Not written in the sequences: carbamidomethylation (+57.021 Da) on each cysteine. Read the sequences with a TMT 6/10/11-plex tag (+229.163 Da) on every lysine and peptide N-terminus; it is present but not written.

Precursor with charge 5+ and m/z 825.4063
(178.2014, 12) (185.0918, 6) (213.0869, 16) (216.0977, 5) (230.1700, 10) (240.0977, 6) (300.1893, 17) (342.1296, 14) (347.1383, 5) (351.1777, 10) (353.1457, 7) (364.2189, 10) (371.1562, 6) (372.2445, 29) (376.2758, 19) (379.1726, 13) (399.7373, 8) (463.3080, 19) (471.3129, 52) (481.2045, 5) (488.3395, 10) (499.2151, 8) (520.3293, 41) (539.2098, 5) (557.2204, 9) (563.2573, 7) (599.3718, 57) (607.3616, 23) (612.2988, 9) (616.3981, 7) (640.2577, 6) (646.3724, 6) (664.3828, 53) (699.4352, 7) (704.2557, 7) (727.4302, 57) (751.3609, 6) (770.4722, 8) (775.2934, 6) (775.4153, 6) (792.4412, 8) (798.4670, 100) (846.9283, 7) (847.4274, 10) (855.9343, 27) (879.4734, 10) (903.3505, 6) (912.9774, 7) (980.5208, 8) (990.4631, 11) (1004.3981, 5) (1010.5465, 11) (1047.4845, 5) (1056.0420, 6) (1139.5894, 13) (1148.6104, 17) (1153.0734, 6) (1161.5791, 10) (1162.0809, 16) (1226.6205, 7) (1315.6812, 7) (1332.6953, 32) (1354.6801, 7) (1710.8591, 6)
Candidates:
* AAVQQAPDESQM(+15.99)AQTPDGTQLPSGHPSPATSQGSGSK - 99%
Calculated monoisotopic mass: 4121.9966 Da | Mass error: -0.4 ppm | Source protein: 5-aminolevulinate synthase, non-specific, mitochondrial (Alas1, Q8VC19) | Organism: Mus musculus | Measured neutral mass: 4121.995 Da | Order taken from the database: A1-A2, P7-D8, M12-T15, P16-L21, P22-H25, P26-S27, P28-A29
Peak annotations:
(178.2014, 12) [unassigned] (185.0918, 6) [internal PS] (213.0869, 16) [internal PD] (216.0977, 5) [internal SQ] (230.1700, 10) [intact tag] (240.0977, 6) [unassigned] (300.1893, 17) [unassigned] (342.1296, 14) [internal PDE] (347.1383, 5) [internal QM(+15.99)A] (351.1777, 10) [unassigned] (353.1457, 7) [unassigned] (364.2189, 10) [unassigned] (371.1562, 6) [internal TPDG] (372.2445, 29) [b(2)] (376.2758, 19) [y(1)] (379.1726, 13) [internal PSGH] (399.7373, 8) [unassigned] (463.3080, 19) [y(2)] (471.3129, 52) [b(3)] (481.2045, 5) [unassigned] (488.3395, 10) [unassigned] (499.2151, 8) [internal PDGTQ] (520.3293, 41) [y(3)] (539.2098, 5) [unassigned] (557.2204, 9) [internal PDESQ] (563.2573, 7) [internal PSGHPS] (599.3718, 57) [b(4)] (607.3616, 23) [y(4)] (612.2988, 9) [internal PDGTQL] (616.3981, 7) [unassigned] (640.2577, 6) [unassigned] (646.3724, 6) [y(5)-H2O] (664.3828, 53) [y(5)] (699.4352, 7) [a(5)] (704.2557, 7) [internal PDESQM(+15.99)] (727.4302, 57) [b(5)] (751.3609, 6) [unassigned] (770.4722, 8) [a(6)] (775.2934, 6) [unassigned] (775.4153, 6) [y(6)-NH3] (792.4412, 8) [y(6)] (798.4670, 100) [b(6)] (846.9283, 7) [y(16)-H2O++] (847.4274, 10) [y(16)-NH3++] (855.9343, 27) [y(16)++] (879.4734, 10) [y(7)] (903.3505, 6) [unassigned] (912.9774, 7) [unassigned] (980.5208, 8) [y(8)] (990.4631, 11) [unassigned] (1004.3981, 5) [unassigned] (1010.5465, 11) [b(8)] (1047.4845, 5) [unassigned] (1056.0420, 6) [unassigned] (1139.5894, 13) [b(9)] (1148.6104, 17) [y(10)] (1153.0734, 6) [y(22)-NH3++] (1161.5791, 10) [y(22)++] (1162.0809, 16) [y(22)++ 13C] (1226.6205, 7) [b(10)] (1315.6812, 7) [y(12)-NH3] (1332.6953, 32) [y(12)] (1354.6801, 7) [b(11)] (1710.8591, 6) [y(16)]

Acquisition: Taxonomy: Mus musculus. The protease used was trypsin. Tandem mass spectra were obtained on Orbitrap Fusion Lumos by means of HCD fragmentation.